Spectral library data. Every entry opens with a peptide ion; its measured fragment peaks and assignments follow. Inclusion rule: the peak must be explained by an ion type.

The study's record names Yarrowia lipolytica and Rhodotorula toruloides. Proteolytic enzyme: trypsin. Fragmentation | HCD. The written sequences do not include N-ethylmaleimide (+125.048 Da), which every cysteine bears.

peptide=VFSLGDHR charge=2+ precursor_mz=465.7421
1) 110.070,6% (immonium H)
2) 120.080,35% (immonium F)
3) 173.127,9% (internal SL-CO)
4) 175.118,14% (y1)
5) 201.122,6% (internal SL)
6) 207.112,2% (internal FS-CO)
7) 219.148,62% (a2)
8) 235.108,3% (internal FS)
9) 247.143,22% (b2)
10) 299.158,4% (y5²⁺)
11) 312.177,48% (y2)
12) 316.165,7% (b3-H2O)
13) 333.669,7% (y6-H2O²⁺)
14) 334.175,10% (b3)
15) 342.674,14% (y6²⁺)
16) 407.203,5% (y7-H2O²⁺)
17) 416.208,17% (y7²⁺)
18) 427.205,2% (y3)
19) 484.226,23% (y4)
20) 597.310,16% (y5)
21) 666.335,6% (y6-H2O)
22) 667.318,3% (y6-NH3)
23) 684.342,100% (y6)
24) 813.402,2% (y7-H2O)
25) 831.408,18% (y7)
Match confidence: confident